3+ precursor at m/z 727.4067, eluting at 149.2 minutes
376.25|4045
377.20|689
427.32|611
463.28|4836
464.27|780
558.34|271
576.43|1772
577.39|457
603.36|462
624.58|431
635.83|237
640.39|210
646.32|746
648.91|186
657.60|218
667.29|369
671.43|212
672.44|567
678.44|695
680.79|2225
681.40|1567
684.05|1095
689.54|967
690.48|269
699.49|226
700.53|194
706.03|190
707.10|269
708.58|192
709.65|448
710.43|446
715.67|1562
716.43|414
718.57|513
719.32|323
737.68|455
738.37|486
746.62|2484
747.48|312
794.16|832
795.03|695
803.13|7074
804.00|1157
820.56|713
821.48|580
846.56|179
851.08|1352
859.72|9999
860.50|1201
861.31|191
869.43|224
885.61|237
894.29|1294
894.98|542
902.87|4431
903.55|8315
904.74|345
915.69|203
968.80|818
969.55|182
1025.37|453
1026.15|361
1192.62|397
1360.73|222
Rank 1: (+229.16)-EW(+3.99)DLLNENIMLLSK(+229.16)
Match probability: 0.35
Could also be: something unlisted (0.65)
Neutral mass: 2179.198 Da
Marked peaks:
376.25|4045 = y1
377.20|689 = y1 13C
427.32|611 = n/a
463.28|4836 = y2
464.27|780 = y2 13C
558.34|271 = n/a
576.43|1772 = y3
577.39|457 = y3 13C
603.36|462 = n/a
624.58|431 = b8^2+
635.83|237 = n/a
640.39|210 = n/a
646.32|746 = n/a
648.91|186 = n/a
657.60|218 = n/a
667.29|369 = n/a
671.43|212 = y4-H2O
672.44|567 = n/a
678.44|695 = n/a
680.79|2225 = b9^2+
681.40|1567 = n/a
684.05|1095 = n/a
689.54|967 = y4
690.48|269 = y4 13C
699.49|226 = n/a
700.53|194 = n/a
706.03|190 = n/a
707.10|269 = n/a
708.58|192 = n/a
709.65|448 = n/a
710.43|446 = n/a
715.67|1562 = n/a
716.43|414 = n/a
718.57|513 = n/a
719.32|323 = n/a
737.68|455 = n/a
738.37|486 = n/a
746.62|2484 = b10^2+
747.48|312 = n/a
794.16|832 = b11-H2O^2+
795.03|695 = n/a
803.13|7074 = b11^2+
804.00|1157 = n/a
820.56|713 = y5
821.48|580 = n/a
846.56|179 = n/a
851.08|1352 = n/a
859.72|9999 = b12^2+
860.50|1201 = n/a
861.31|191 = n/a
869.43|224 = n/a
885.61|237 = n/a
894.29|1294 = b13-H2O^2+
894.98|542 = n/a
902.87|4431 = b13^2+
903.55|8315 = n/a
904.74|345 = n/a
915.69|203 = y6-H2O
968.80|818 = n/a
969.55|182 = n/a
1025.37|453 = n/a
1026.15|361 = n/a
1192.62|397 = n/a
1360.73|222 = b9

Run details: The sample was obtained from Homo sapiens. The sample: fraction: 18. Proteolytic enzyme: trypsin. Fragment spectra were generated by CID and measured on Orbitrap Fusion Lumos. Fragment masses are of low resolution, good to about 0.5 m/z.